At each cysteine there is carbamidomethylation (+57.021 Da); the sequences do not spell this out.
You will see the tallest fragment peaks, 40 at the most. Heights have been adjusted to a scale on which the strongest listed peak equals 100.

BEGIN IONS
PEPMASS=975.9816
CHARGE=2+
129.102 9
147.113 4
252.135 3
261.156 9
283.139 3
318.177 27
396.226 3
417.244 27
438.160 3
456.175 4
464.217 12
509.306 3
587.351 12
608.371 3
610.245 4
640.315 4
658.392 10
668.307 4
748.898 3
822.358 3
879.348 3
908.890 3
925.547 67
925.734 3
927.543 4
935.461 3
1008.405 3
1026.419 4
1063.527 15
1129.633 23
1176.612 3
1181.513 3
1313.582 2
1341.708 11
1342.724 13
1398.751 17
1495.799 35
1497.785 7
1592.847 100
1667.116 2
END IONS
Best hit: GEN(deam)GPPGPDGFPGLAGIVGNK, probable
Elemental formula: C86H131N23O29 | Mass error: +0.2 ppm | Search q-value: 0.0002 | Source protein: Collagen alpha-1(IV) chain (LOC113501211, A0A7E5WD26) | Species: Trichoplusia ni | Precursor neutral mass: 1949.949 Da
Annotated peaks:
129.10: y1-H2O
147.11: y1
252.14: GPP internal
261.16: y2
318.18: y3
396.23: PGLAG internal
417.24: y4
438.16: b5-H2O
456.18: b5
464.22: PPGPD internal
509.31: PGLAGI internal
587.35: y6
610.25: b7
658.39: y7
879.35: b10
925.55: y10
1008.41: b11-H2O
1026.42: b11
1129.63: y12
1341.71: y14
1398.75: y15
1495.80: y16
1592.85: y17

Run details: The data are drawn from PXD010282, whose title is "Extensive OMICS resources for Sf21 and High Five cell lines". Organisms in this study: Spodoptera frugiperda and Trichoplusia ni. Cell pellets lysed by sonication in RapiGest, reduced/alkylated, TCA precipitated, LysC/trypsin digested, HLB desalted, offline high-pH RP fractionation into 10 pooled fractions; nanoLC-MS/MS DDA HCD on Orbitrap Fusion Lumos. Protease used: trypsin. Charge deconvolution was applied to those fragments whose charge was readable.